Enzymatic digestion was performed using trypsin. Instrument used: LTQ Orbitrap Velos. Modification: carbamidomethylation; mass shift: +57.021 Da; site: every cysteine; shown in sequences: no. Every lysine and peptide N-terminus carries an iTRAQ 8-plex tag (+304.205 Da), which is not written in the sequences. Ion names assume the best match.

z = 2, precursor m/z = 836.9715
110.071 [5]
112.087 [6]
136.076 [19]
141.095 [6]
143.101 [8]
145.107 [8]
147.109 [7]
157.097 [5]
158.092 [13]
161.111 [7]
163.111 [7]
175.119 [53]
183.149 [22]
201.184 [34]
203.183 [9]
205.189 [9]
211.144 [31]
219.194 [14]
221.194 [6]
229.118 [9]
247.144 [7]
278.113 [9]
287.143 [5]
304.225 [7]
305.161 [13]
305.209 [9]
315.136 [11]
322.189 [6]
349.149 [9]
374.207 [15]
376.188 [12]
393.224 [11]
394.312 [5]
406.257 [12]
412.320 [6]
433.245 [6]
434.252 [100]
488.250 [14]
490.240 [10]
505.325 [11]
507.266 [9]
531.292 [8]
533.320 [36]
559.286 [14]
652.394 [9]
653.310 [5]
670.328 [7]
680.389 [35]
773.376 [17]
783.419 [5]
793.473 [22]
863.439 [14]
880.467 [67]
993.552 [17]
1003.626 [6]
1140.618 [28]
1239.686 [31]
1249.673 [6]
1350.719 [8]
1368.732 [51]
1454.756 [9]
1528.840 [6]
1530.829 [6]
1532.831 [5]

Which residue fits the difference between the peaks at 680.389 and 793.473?
Delta = 113.084; match: leucine or isoleucine (L/I) (residue mass 113.084).

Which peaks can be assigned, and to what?
- 112.09: immonium R-17
- 136.08: immonium Y
- 158.09: y1-17
- 175.12: y1
- 183.15: int. LP-28
- 211.14: int. LP
- 247.14: int. VF
- 278.11: int. YN
- 305.16: y2-17
- 322.19: y2
- 349.15: int. YNA
- 374.21: int. PLY
- 393.22: y3
- 406.26: a1
- 434.25: b1
- 488.25: int. PLYN
- 490.24: y4-17
- 505.33: a2
- 507.27: y4
- 533.32: b2
- 559.29: int. PLYNA
- 652.39: a3
- 653.31: y5-17
- 670.33: y5
- 680.39: b3
- 783.42: y6
- 793.47: b4
- 863.44: y7-17
- 880.47: y7
- 993.55: y8
- 1140.62: y9
- 1239.69: y10

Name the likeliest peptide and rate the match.
EVFLPLYNAFR [99%]

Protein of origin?
isoleucine--tRNA ligase (PTTT1_LOCUS22731, A0A8J9X4S7), residues 627 to 637.

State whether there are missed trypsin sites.
Missed sites: 0.

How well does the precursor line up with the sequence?
Error in ppm: -0.4 (calculated m/z 836.9718).

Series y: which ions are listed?
y1, y2, y3, y4, y5, y6, y7, y8, y9 and y10.